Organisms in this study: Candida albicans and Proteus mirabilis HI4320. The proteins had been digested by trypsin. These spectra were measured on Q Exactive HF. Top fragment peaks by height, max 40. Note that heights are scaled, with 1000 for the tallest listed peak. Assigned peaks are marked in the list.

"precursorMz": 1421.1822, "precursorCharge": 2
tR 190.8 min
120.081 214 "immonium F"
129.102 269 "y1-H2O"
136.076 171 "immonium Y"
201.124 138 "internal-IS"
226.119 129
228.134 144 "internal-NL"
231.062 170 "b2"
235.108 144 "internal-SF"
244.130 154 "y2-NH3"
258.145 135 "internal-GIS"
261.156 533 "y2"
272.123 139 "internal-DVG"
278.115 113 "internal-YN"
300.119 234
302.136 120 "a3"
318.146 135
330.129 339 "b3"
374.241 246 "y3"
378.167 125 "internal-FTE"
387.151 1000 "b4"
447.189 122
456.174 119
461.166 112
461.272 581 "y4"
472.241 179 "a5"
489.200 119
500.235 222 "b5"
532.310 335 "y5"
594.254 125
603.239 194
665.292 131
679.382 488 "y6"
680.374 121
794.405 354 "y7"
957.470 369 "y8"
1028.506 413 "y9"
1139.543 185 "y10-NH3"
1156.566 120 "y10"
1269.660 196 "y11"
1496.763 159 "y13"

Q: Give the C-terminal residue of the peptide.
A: K, lysine.

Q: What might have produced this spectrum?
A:
1. DDVGISFTEFAYNLLQAYDFASLNK, probability 99%

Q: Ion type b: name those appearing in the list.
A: b2, b3, b4 and b5.